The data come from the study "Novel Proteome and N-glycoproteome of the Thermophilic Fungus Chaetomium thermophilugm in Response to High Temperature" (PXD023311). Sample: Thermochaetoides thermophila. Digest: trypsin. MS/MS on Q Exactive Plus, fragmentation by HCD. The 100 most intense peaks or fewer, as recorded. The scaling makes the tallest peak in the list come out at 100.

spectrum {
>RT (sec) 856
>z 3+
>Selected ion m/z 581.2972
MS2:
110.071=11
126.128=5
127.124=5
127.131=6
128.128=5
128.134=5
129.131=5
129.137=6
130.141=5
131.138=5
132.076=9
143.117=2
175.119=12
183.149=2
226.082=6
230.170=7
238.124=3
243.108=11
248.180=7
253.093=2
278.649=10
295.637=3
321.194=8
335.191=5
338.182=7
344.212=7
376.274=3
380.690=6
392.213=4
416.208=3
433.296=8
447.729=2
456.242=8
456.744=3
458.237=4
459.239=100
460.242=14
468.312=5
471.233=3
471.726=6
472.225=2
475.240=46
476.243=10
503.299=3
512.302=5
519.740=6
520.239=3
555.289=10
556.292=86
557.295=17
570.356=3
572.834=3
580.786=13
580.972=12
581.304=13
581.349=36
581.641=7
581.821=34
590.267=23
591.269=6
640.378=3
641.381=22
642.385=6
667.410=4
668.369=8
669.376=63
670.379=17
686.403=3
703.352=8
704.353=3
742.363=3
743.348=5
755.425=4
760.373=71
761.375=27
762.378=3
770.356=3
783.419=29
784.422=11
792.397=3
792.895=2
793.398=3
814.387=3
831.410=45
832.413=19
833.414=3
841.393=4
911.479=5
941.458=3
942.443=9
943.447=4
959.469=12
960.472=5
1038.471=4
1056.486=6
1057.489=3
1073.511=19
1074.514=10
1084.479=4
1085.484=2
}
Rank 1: (+229.16)-NDPINQAGIDHYR - almost certain
PTMs: a TMT 6/10/11-plex tag on the N-terminus
Theoretical neutral mass: 1740.8746 Da
Matched intensity: 77%
Cleavages seen: 12 of 12
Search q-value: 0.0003
Protein: beta-glucosidase (CTHT_0070390, G0SHK8)
Location: 89-101
Neutral mass: 1740.870 Da
Order taken from the database: none
Assigned peaks:
  110.071 imm H
  126.128 reporter ion
  127.124 reporter ion
  127.131 reporter ion
  128.128 reporter ion
  128.134 reporter ion
  129.131 reporter ion
  129.137 reporter ion
  130.141 reporter ion
  131.138 reporter ion
  175.119 y1
  230.170 whole tag
  238.124 y3(2+)
  243.108 int(NQ)
  253.093 int(DH)
  295.637 y4(2+)
  338.182 y2
  344.212 b1
  380.690 y6(2+)
  416.208 y7(2+)
  459.239 b2
  460.242 b2 isotope
  471.233 y8-18(2+)
  471.726 y8-17(2+)
  472.225 y8-17(2+) isotope
  475.240 y3
  476.243 y3 isotope
  556.292 b3
  557.295 b3 isotope
  581.304 int(PINQAG)
  590.267 y4
  591.269 y4 isotope
  641.381 a4
  642.385 a4 isotope
  669.376 b4
  670.379 b4 isotope
  703.352 y5
  704.353 y5 isotope
  742.363 y6-18
  743.348 y6-17
  755.425 a5
  760.373 y6
  761.375 y6 isotope
  762.378 y6 2nd isotope
  783.419 b5
  784.422 b5 isotope
  814.387 y7-17
  831.410 y7
  832.413 y7 isotope
  833.414 y7 2nd isotope
  911.479 b6
  941.458 y8-18
  942.443 y8-17
  943.447 y8-17 isotope
  959.469 y8
  960.472 y8 isotope
  1056.486 y9-17
  1057.489 y9-17 isotope
  1073.511 y9
  1074.514 y9 isotope